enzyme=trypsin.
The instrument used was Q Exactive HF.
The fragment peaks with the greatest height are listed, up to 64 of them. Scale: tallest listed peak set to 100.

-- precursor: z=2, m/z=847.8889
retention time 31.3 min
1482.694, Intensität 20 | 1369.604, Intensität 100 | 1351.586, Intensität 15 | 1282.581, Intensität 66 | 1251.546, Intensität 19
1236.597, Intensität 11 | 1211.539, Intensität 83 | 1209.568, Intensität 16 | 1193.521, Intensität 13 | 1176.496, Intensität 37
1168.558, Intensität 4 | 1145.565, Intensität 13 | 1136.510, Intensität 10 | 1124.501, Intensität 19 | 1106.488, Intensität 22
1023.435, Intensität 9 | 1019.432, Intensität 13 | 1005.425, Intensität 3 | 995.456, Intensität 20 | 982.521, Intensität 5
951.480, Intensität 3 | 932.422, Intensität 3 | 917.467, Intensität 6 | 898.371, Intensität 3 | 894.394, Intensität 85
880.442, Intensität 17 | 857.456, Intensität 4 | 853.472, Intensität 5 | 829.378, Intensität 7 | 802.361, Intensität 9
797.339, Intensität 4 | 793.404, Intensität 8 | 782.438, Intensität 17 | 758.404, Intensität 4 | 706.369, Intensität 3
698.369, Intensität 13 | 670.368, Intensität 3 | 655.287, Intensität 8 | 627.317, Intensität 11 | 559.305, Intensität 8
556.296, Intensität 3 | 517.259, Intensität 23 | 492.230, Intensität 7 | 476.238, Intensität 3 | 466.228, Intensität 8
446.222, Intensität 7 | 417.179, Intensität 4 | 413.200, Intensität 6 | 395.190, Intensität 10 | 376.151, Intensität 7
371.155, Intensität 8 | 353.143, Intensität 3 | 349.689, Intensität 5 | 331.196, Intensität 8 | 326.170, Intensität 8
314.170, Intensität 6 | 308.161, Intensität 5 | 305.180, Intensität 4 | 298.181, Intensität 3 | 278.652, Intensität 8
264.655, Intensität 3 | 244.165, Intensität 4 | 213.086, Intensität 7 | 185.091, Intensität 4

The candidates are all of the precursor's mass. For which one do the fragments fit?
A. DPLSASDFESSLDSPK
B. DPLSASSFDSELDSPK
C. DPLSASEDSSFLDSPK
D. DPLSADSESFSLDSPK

C. The matched b and y ions number 12 for A, 12 for B, 16 for C and 13 for D.

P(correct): 99%
Peak annotations:
  185.091 a2
  213.086 b2
  244.165 y2
  308.161 b3-18
  314.170 y3-17
  326.170 b3
  331.196 y3
  395.190 b4-18
  413.200 b4
  446.222 y4
  466.228 b5-18
  559.305 y5
  706.369 y6
  793.404 y7
  880.442 y8
  995.456 y9
  1106.488 y10-18
  1124.501 y10
  1193.521 y11-18
  1211.539 y11
  1282.581 y12
  1351.586 y13-18
  1369.604 y13
  1482.694 y14